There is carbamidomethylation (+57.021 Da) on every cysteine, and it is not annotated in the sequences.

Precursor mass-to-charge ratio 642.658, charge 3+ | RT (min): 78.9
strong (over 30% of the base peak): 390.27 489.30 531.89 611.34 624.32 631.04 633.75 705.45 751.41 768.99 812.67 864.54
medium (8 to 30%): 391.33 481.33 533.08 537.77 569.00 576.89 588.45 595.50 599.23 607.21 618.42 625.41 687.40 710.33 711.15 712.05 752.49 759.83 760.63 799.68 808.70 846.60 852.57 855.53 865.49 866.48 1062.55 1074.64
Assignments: 390.27 [y_3+], 391.33 [y_3+ isotope], 481.33 [b_8++], 489.30 [y_4+], 531.89 [y_9++], 537.77 [b_9++], 588.45 [y_10++], 611.34 [b_10++], 618.42 [y_5+], 687.40 [y_6-H2O+], 705.45 [y_6+], 751.41 [b_6+], 752.49 [b_6+ isotope], 768.99 [b_13++], 799.68 [y_14-H2O++], 808.70 [y_14++], 812.67 [b_14++], 852.57 [y_7+], 864.54 [b_7+], 865.49 [b_7+ isotope], 1062.55 [y_9+], 1074.64 [b_9+]
Sequence: M(ox)YPELTLPLFSEVSQR, 0.99
Molecular formula: C87H136N20O27S | Calculated mass: 1924.9605 Da | Explained intensity: 68% | Backbone bonds with an ion: 10 of 15 | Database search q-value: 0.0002 | Protein: Protein furry homolog (Fry, E9Q8I9) | Location: 1329-1344 | Protein's organism: Mus musculus | Precursor neutral mass: 1924.952 Da | Residues the ladder does not order: M1-Y2, P3-T6, Q15-R16

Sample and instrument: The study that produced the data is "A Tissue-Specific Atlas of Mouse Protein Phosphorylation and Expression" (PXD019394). Sample origin: Mus musculus. Cleavage enzyme: trypsin. Instrument: LTQ Orbitrap (fragmentation by CID). Fragments were measured at unit resolution, so match them within 0.5 m/z.